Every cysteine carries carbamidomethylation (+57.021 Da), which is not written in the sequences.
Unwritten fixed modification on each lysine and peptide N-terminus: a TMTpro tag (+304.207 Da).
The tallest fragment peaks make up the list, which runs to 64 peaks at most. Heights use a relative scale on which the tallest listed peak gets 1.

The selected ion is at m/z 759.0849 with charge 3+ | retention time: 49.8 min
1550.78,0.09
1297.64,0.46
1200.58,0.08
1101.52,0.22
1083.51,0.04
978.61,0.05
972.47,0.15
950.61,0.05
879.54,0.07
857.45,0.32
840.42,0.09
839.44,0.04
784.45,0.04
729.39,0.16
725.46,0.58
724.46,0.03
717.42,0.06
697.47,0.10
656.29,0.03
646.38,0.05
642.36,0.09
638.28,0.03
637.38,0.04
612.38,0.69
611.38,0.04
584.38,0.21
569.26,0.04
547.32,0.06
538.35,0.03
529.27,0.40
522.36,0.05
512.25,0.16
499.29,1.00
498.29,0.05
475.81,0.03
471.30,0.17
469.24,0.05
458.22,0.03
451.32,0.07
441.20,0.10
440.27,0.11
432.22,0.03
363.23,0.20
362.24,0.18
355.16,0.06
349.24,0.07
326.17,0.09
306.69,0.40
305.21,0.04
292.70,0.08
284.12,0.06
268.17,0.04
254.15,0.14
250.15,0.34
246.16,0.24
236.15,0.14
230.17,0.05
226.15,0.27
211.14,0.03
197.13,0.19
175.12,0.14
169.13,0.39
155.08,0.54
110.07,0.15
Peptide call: GHLLPGVPVEDQSLPGEAR
Posterior probability: 0.99
Modified residues: only the fixed ones
Formula: C94[13C]7H164N26[15N]2O31
Calculated monoisotopic mass: 2274.2293 Da
Explained intensity: 87%
Bonds covered: 16 of 18
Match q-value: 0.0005
Source protein: Isoform 4 of Microtubule-associated protein 4 (MAP4, P27816-4)
Position in protein: 180-198
Organism: Homo sapiens
Neutral mass: 2274.233 Da
Identified fragments: [(110.07, "Imm-H"), (155.08, "internal PG"), (169.13, "internal VP-CO"), (175.12, "y1"), (197.13, "internal VP"), (211.14, "internal LP"), (246.16, "y2"), (250.15, "b2^2+"), (254.15, "internal PGV"), (268.17, "internal LPG"), (284.12, "internal PGE"), (305.21, "cleaved tag"), (306.69, "b3^2+"), (326.17, "internal PVE"), (355.16, "internal PGEA"), (362.24, "b1"), (363.23, "b4^2+"), (432.22, "y4"), (440.27, "b6^2+"), (441.20, "internal PVED"), (471.30, "a2"), (499.29, "b2"), (512.25, "y5-NH3"), (529.27, "y5"), (569.26, "internal PVEDQ"), (584.38, "a3"), (612.38, "b3"), (642.36, "y6"), (656.29, "internal PVEDQS"), (697.47, "a4"), (725.46, "b4"), (729.39, "y7"), (839.44, "y8-H2O"), (840.42, "y8-NH3"), (857.45, "y8"), (879.54, "b6"), (950.61, "a7"), (972.47, "y9"), (978.61, "b7"), (1083.51, "y10-H2O"), (1101.52, "y10"), (1200.58, "y11"), (1297.64, "y12"), (1550.78, "y15")]

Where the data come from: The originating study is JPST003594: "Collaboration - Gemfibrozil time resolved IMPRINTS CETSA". The sample was obtained from Homo sapiens. Sample details: strain: PC3; fraction: 8. The peptides result from digestion with trypsin. Spectra were acquired by HCD fragmentation; the instrument was Q Exactive.